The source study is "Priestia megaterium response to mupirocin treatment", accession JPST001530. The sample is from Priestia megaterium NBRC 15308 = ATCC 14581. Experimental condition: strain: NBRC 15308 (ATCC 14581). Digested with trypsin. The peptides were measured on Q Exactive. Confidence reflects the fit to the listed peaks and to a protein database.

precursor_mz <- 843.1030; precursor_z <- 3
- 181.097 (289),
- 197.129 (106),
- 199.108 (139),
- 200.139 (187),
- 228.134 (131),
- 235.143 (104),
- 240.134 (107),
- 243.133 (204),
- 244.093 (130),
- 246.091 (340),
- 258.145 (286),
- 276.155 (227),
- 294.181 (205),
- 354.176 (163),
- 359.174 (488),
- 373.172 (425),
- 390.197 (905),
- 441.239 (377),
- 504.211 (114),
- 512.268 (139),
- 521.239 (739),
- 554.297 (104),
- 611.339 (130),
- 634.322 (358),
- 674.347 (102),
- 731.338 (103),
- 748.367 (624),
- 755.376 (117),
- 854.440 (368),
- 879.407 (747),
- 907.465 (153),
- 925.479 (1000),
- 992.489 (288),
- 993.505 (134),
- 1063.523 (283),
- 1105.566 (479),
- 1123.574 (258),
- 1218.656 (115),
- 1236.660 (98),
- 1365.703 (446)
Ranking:
* KYVYSGGVAPTLEVAIMNIMNEK: 0.99
Formula: C113H183N27O34S2
Monoisotopic mass: 2526.2862 Da
Matched intensity: 89%
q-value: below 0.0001
Protein match: Putative alp7A (BG04_5864, A0A0B6AWW0)
Residues: 327-349
Peak assignments: b9 at 925.48, y3 at 390.20, y7 at 879.41, y4 at 521.24, y6 at 748.37, int IMN at 359.17, b11-H2O at 1105.57, b13 at 1365.70, y3-NH3 at 373.17, b8 at 854.44, y5 at 634.32, int MN at 246.09, int PT-H2O at 181.10, y8 at 992.49, y2-H2O at 258.15, y9 at 1063.52, b11 at 1123.57, y2 at 276.16, int LE at 243.13, int NI-CO at 200.14, b9-H2O at 907.47, int PT at 199.11, int NI at 228.13, int NE at 244.09, int PTLEVA at 611.34, b7 at 755.38, b12-H2O at 1218.66, y4-NH3 at 504.21, b4 at 554.30, y6-NH3 at 731.34, b13-H2O 2+ at 674.35, b12 at 1236.66